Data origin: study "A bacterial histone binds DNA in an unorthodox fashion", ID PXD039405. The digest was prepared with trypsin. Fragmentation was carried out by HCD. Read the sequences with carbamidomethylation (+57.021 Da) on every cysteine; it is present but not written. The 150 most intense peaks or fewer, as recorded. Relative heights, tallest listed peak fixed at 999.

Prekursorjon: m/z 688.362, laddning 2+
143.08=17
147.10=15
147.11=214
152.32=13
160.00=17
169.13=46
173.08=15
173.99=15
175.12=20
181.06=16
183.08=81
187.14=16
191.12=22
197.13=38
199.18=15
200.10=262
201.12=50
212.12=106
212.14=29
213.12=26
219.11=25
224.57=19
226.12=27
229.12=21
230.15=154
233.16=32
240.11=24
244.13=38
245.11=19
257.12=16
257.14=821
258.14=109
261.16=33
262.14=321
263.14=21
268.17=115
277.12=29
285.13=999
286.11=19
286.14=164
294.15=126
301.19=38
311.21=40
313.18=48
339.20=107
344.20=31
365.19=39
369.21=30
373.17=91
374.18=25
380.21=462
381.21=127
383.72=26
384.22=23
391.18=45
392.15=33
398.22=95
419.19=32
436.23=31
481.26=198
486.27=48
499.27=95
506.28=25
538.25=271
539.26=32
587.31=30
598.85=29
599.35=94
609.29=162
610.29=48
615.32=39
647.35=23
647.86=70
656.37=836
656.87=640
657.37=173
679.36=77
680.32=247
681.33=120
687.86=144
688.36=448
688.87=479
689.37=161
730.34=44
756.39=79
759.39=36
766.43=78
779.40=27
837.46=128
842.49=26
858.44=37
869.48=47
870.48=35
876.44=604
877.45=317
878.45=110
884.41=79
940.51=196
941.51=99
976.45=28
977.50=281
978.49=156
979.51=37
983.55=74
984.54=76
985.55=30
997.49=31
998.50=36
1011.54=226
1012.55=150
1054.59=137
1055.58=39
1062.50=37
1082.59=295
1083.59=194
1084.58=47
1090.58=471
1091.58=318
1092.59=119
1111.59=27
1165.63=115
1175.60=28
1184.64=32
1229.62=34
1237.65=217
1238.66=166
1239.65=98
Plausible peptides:
1. HFLTPVAAFEDK picked at isotope +1 | 90%
Chemical formula: C65H95N15O18
Calculated mass: 1373.6980 Da
Order not fixed by the main ion series: none
Annotated peaks: y1 147.11, y2 262.14, y3 391.18, y4 538.25, y5 609.29, y6 680.32, y7 779.40, y8 876.44, y9 977.50, y10 1090.58, y11 1237.65, b2 285.13, b3 398.22, b4 499.27, b7 766.43, b7²⁺ 383.72, b8 837.46, b9 984.54, y2-H2O 244.13, y2-NH3 245.11, y3-H2O 373.17, y8-H2O 858.44, b3-H2O 380.21, b4-H2O 481.26, a2 257.14, prec²⁺ 687.86, internal AA 143.08, internal PV-CO 169.13, internal AF-CO 191.12, internal PV 197.13, internal AF 219.11, internal FL-CO 233.16, internal FL 261.16, internal PVA 268.17, internal FE 277.12, internal PVAA 339.20, internal TPVA 369.21, internal FED 392.15, internal AAFE 419.19, internal PVAAF 486.27, a2 M+1 258.14, y2 M+1 263.14, b2 M+1 286.14, y3-H2O M+1 374.18, b3-H2O M+1 381.21, b7²⁺ M+1 384.22, y4 M+1 539.26, y5 M+1 610.29, y6 M+1 681.33, prec²⁺ M+1 688.36, prec²⁺ M+2 688.87, prec²⁺ M+3 689.37, y8 M+1 877.45, y8 M+2 878.45, b9 M+1 985.55, y10 M+1 1091.58, y10 M+2 1092.59, y11 M+1 1238.66, y11 M+2 1239.65